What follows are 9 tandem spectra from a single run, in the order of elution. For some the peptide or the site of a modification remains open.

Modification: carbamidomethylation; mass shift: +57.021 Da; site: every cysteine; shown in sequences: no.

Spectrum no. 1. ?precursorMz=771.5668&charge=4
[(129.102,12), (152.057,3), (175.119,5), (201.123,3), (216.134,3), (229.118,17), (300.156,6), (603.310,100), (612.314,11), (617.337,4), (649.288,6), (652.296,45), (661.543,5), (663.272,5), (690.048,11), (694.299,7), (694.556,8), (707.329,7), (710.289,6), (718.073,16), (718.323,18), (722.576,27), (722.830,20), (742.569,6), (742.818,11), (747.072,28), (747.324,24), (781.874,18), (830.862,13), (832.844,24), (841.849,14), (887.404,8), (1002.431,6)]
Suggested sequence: IDASKNEEDEGHSNSS(ph)PRHS(ph)EAATAQR
Probability correct: 0.70
Next best: IDASKNEEDEGHS(ph)NSS(ph)PRHSEAATAQR (0.05); IDASKNEEDEGHSNSS(ph)PRHSEAAT(ph)AQR (0.05); IDASKNEEDEGHSNS(ph)S(ph)PRHSEAATAQR (0.05)
The fragments leave the site open.
Source protein: Heterogeneous nuclear ribonucleoprotein D0 (HNRNPD, Q14103)
Precursor neutral mass: 3082.238 Da
Fragment assignments under the best match: 175.12 [y(1)], 201.12 [a(2)], 216.13 [int SK], 229.12 [b(2)], 300.16 [b(3)], 603.31 [y(11)-H3PO4++], 617.34 [y(6)], 652.30 [y(11)++], 663.27 [b(12)++], 747.07 [p-H3PO4++++], 747.32 [p-H3PO4++++ M+1], 830.86 [y(15)-H3PO4++], 841.85 [b(16)-H3PO4++], 887.40 [b(8)], 1002.43 [b(9)]

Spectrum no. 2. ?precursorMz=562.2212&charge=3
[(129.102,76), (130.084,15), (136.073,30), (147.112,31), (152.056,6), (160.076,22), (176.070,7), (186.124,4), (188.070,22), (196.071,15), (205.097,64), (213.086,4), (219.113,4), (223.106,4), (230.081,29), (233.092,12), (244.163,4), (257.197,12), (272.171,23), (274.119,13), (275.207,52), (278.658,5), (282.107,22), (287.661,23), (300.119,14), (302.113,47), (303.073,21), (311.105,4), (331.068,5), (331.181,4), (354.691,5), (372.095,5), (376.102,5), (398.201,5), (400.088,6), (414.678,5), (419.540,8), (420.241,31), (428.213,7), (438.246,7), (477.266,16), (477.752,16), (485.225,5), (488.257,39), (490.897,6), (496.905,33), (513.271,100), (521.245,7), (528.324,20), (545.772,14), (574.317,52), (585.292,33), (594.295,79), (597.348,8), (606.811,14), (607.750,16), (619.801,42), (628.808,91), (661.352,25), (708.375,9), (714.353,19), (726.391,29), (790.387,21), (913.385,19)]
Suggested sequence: S(ph)YS(ph)PDGKESPSDKK
Probability correct: 0.90
Next best: SY(ph)S(ph)PDGKESPSDKK (0.10)
The fragments leave the site open.
Modified residues: phosphorylation on S1 and phosphorylation on S3
Precursor error: -0.7 ppm
Source protein: Matrin-3 (MATR3, P43243)
Precursor neutral mass: 1683.642 Da
Fragment assignments under the best match: 129.10 [y(1)-H2O], 130.08 [y(1)-NH3], 136.07 [Imm-Y], 147.11 [y(1)], 186.12 [int GK], 213.09 [int PD], 233.09 [b(2)-H3PO4], 257.20 [y(2)-H2O], 275.21 [y(2)], 278.66 [y(5)-H2O++], 282.11 [int PSD-H2O], 287.66 [y(5)++], 300.12 [int PSD], 303.07 [a(2)], 331.07 [b(2)], 331.18 [y(6)++], 398.20 [int PDGK], 400.09 [b(3)-H3PO4], 428.21 [int PSDK], 477.27 [y(4)], 488.26 [y(9)++], 545.77 [y(10)++], 574.32 [y(5)], 585.29 [y(11)-H2O++], 594.30 [y(11)++], 628.81 [y(12)-H3PO4++], 661.35 [y(6)], 790.39 [y(7)]

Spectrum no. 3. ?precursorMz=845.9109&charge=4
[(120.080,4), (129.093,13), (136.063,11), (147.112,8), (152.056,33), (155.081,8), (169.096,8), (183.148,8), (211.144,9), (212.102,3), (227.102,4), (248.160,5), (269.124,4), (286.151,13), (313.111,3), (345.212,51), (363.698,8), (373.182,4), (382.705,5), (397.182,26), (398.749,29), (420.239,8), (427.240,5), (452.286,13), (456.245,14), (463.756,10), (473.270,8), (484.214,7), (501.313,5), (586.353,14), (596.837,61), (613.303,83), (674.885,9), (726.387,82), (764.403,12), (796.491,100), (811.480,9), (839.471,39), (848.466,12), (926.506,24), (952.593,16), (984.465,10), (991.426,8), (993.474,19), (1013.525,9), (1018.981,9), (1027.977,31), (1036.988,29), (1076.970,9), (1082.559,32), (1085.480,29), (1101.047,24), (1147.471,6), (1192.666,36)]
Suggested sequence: RGAAAADLLSSS(ph)PESQHGGTQSPGGGQPLLQPTK
Probability correct: 0.60
Next best: RGAAAADLLSSSPESQHGGTQS(ph)PGGGQPLLQPTK (0.15); RGAAAADLLSS(ph)SPESQHGGTQSPGGGQPLLQPTK (0.05)
The fragments leave the site open.
Source protein: Tyrosine-protein phosphatase non-receptor type 23 (PTPN23, Q9H3S7)
Precursor neutral mass: 3379.614 Da
Fragment assignments under the best match: 147.11 [y(1)], 155.08 [int PG], 183.15 [int PL-CO], 211.14 [int PL], 212.10 [int PGG], 227.10 [int PE], 248.16 [y(2)], 269.12 [int PGGG], 345.21 [y(3)], 363.70 [b(8)++], 397.18 [int PGGGQ], 398.75 [y(7)++], 420.24 [b(9)++], 427.24 [b(5)], 452.29 [int QPLL], 456.25 [y(4)-NH3], 463.76 [b(10)++], 473.27 [y(4)], 586.35 [y(5)], 596.84 [y(12)++], 613.30 [b(7)], 726.39 [b(8)], 796.49 [y(7)], 811.48 [a(9)], 839.47 [b(9)], 926.51 [b(10)], 1013.53 [b(11)], 1082.56 [b(12)-H3PO4], 1101.05 [y(22)++], 1192.67 [y(12)]

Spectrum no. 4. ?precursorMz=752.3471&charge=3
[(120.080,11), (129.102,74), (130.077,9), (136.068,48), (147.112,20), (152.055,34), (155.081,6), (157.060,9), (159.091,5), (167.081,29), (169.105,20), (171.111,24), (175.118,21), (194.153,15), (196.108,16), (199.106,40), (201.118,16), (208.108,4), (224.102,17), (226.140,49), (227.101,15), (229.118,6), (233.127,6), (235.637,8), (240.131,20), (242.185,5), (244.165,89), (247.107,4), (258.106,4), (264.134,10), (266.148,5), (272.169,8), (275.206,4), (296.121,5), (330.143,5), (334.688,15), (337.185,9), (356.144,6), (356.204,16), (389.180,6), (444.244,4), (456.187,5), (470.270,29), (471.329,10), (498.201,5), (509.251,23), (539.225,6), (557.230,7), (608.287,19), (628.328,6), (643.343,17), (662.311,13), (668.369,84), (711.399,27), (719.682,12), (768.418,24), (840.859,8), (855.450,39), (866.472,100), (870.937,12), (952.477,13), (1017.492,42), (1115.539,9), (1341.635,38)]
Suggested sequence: SS(ph)PYGTLKPEEMSGPGLAEPK
Probability correct: 0.60
Next best: S(ph)SPYGTLKPEEMSGPGLAEPK (0.30)
The fragments leave the site open.
Source protein: Protein PRRC2B (PRRC2B, Q5JSZ5)
Precursor neutral mass: 2254.019 Da
Fragment assignments under the best match: 129.10 [y(1)-H2O], 147.11 [y(1)], 157.06 [b(2)-H3PO4], 244.17 [y(2)], 356.14 [int PEE], 356.20 [y(7)++], 444.24 [y(4)], 662.31 [y(13)-H2O++], 711.40 [y(7)], 719.68 [p-H3PO4+++], 768.42 [y(8)], 840.86 [b(16)-H2O++], 855.45 [y(9)], 870.94 [y(17)++], 952.48 [y(18)++], 1115.54 [y(11)], 1341.64 [y(13)]

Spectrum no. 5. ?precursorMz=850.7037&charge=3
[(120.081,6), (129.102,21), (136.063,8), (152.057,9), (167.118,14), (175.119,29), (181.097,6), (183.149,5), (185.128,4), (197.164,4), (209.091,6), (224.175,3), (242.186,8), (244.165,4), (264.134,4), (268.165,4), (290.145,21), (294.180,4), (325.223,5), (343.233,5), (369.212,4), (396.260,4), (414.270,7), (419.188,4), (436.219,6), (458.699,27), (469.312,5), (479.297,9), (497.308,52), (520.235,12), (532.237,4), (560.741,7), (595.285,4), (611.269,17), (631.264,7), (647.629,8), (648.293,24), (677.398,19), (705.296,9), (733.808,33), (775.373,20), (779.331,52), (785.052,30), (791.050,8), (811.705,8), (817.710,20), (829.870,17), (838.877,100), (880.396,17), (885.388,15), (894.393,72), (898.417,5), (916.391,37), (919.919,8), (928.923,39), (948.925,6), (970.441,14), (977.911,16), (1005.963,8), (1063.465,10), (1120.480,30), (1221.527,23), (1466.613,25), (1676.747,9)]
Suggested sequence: none found
Precursor neutral mass: 2549.089 Da

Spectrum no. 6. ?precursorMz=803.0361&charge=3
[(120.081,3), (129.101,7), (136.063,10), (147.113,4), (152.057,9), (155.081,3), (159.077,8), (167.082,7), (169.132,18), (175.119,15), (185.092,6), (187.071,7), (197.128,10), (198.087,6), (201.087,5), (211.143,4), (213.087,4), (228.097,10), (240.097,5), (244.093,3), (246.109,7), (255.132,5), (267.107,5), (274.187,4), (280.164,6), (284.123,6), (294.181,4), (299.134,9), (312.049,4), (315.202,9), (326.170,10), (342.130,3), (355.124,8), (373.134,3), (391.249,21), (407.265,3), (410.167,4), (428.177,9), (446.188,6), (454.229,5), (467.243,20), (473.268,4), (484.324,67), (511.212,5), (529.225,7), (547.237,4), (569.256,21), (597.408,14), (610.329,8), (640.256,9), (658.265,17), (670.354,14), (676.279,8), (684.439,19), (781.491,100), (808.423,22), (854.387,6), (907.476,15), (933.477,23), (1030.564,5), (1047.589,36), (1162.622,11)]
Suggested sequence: SGTAETEPVEQDS(ph)SQPSLPLVR
Probability correct: 0.50
Next best: SGTAETEPVEQDSS(ph)QPSLPLVR (0.35)
The fragments leave the site open.
Source protein: TP53-binding protein 1 (TP53BP1, Q12888)
Precursor neutral mass: 2406.086 Da
Fragment assignments under the best match: 159.08 [int GT], 167.08 [int PS-H2O], 169.13 [int PV-CO], 175.12 [y(1)], 185.09 [int PS], 197.13 [int PV], 201.09 [int AE], 211.14 [int LP], 228.10 [b(3)-H2O], 244.09 [int QD], 246.11 [b(3)], 274.19 [y(2)], 299.13 [b(4)-H2O], 326.17 [int EPV], 355.12 [int EQD-H2O], 373.13 [int EQD], 391.25 [y(7)++], 428.18 [b(5)-H2O], 446.19 [b(5)], 454.23 [int PVEQ], 484.32 [y(4)], 529.23 [b(6)-H2O], 547.24 [b(6)], 569.26 [int PVEQD], 597.41 [y(5)], 658.27 [b(7)-H2O], 676.28 [b(7)], 684.44 [y(6)], 781.49 [y(7)], 854.39 [b(9)-H2O]

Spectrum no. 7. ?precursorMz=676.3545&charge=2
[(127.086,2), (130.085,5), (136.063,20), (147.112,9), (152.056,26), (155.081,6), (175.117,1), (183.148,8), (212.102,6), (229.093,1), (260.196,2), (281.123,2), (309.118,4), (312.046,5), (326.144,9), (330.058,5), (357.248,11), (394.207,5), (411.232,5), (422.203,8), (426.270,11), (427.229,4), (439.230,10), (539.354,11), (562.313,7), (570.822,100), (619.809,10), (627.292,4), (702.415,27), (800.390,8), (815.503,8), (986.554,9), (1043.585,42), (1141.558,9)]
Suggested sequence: IPGGNIYIS(ph)PLK
Probability correct: 0.99
Next best: none in contention
Modified residues: phosphorylation on S9
Precursor error: -0.3 ppm
Source protein: Retinoblastoma-associated protein (RB1, P06400)
Precursor neutral mass: 1350.694 Da
Fragment assignments: 127.09 [int PG-CO], 130.09 [y(1)-NH3], 147.11 [y(1)], 155.08 [int PG], 183.15 [a(2)], 212.10 [int PGG], 229.09 [int GGN], 260.20 [y(2)], 326.14 [int PGGN], 357.25 [y(3)], 411.23 [a(5)], 422.20 [b(5)-NH3], 426.27 [y(4)-H3PO4], 439.23 [b(5)], 539.35 [y(5)-H3PO4], 570.82 [y(11)-H3PO4++], 619.81 [y(11)++], 702.42 [y(6)-H3PO4], 800.39 [y(6)], 815.50 [y(7)-H3PO4], 986.55 [y(9)-H3PO4], 1043.59 [y(10)-H3PO4], 1141.56 [y(10)]

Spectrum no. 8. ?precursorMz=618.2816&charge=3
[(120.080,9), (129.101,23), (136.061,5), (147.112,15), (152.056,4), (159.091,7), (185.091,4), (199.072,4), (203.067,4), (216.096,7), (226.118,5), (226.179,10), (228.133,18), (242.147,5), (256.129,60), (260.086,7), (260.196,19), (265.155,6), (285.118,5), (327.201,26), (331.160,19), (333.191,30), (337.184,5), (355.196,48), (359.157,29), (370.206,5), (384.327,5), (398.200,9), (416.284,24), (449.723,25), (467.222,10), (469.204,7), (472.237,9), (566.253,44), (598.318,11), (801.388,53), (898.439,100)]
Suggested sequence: SQS(ph)LSLQMPPQQDWK
Probability correct: 0.60
Next best: SQSLS(ph)LQMPPQQDWK (0.25); S(ph)QSLSLQMPPQQDWK (0.10)
The fragments leave the site open.
Source protein: AMP deaminase 3 (AMPD3, Q01432)
Precursor neutral mass: 1851.823 Da
Fragment assignments under the best match: 129.10 [y(1)-H2O], 147.11 [y(1)], 159.09 [Imm-W], 199.07 [b(2)-NH3], 216.10 [b(2)], 285.12 [b(3)-H3PO4], 333.19 [y(2)], 398.20 [b(4)-H3PO4], 449.72 [y(7)++], 469.20 [int PQQD], 566.25 [int PPQQD], 598.32 [b(6)-H3PO4], 801.39 [y(6)], 898.44 [y(7)]

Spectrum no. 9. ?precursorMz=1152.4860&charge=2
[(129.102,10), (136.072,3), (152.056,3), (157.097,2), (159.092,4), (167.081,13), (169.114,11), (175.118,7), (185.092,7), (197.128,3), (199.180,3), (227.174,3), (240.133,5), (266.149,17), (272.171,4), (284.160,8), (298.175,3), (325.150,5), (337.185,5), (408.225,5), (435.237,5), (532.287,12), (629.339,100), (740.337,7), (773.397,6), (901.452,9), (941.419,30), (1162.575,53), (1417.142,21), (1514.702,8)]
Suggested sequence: LLPS(ph)VWSES(ph)EDGAGSPPPYR
Probability correct: 0.50
Next best: LLPS(ph)VWS(ph)ESEDGAGSPPPYR (0.25); LLPSVWS(ph)ES(ph)EDGAGSPPPYR (0.15)
The fragments leave the site open.
Source protein: Methyl-CpG-binding domain protein 1 (MBD1, Q9UIS9)
Precursor neutral mass: 2302.957 Da
Fragment assignments under the best match: 159.09 [Imm-W], 175.12 [y(1)], 199.18 [a(2)], 227.17 [b(2)], 435.24 [y(3)], 532.29 [y(4)], 629.34 [y(5)], 773.40 [y(7)], 901.45 [y(9)]

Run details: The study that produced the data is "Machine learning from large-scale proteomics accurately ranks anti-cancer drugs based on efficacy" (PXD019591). Sample source (organism): Homo sapiens. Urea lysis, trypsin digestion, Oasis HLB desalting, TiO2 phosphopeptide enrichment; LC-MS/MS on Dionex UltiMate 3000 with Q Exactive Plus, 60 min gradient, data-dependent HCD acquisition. The sample: material: cancer cell line. The protein sample was treated with trypsin for digestion. Data acquired on Q Exactive Plus.